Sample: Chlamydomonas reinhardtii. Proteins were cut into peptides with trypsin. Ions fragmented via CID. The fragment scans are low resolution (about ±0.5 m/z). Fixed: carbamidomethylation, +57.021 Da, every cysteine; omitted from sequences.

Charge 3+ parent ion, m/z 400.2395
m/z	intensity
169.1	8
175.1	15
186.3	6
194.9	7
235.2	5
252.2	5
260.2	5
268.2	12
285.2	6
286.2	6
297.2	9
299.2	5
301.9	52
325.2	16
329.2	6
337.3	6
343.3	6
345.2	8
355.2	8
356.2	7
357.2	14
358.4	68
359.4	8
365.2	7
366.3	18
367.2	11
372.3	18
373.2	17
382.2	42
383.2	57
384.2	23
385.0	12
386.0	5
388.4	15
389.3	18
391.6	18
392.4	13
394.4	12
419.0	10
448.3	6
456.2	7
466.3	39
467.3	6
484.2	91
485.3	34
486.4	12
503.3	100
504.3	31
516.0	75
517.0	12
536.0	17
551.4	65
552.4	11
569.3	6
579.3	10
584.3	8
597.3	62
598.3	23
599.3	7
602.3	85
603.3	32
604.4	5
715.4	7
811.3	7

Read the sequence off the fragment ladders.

The precursor has m/z 400.2395 and charge 3+, which gives a neutral mass of 1197.697 Da.

For the y series, read from the C-terminus and start from water plus a proton (19.018):
y2 260.2: +241.2 = possibly K/Q + L/I
y3 388.4: +128.2 = K/Q
y4 503.3: +114.9 = D
y5 602.3: +99.0 = V
y6 715.4: +113.1 = L/I
End of the y ladder to MH+: 483.3 = a gap, not read here

b ions: N-terminus first, starting mass one proton (1.007):
b2 169.1: +168.1 = possibly A + P
b3 268.2: +99.1 = V
b4 355.2: +87.0 = S
b5 484.2: +129.0 = E
b6 597.3: +113.1 = L/I
b8 811.3: +214.0 = possibly D + V, or L/I + T
Delta mass, final b ion to full peptide (MH+ minus water): 369.4 = a gap, not read here

Result: [168.1]VSELVD(K/Q)[241.2], incomplete where a mass is shown. I and L are not distinguished.

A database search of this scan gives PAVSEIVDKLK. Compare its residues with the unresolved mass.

168.1 Da is PA, whose residues add up to 168.090.
241.2 Da is LK, whose residues add up to 241.179.
Peptide mass: 1197.697 Da (calculated).

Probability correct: 99%
Explained peaks: b2 at 169.1; y4^2+ at 252.2; y2 at 260.2; b3 at 268.2; b6^2+ at 299.2; y5^2+ at 301.9; b4-H2O at 337.3; b4 at 355.2; y6^2+ at 358.4; y3 at 388.4; precursor-H2O^3+ at 394.4; y8^2+ at 466.3; b5 at 484.2; b5 M+1 at 485.3; y4 at 503.3; y4 M+1 at 504.3; y9^2+ at 516.0; y10^2+ at 551.4; b6-H2O at 579.3; b6 at 597.3; b6 M+1 at 598.3; y5 at 602.3; y5 M+1 at 603.3; y6 at 715.4; b8 at 811.3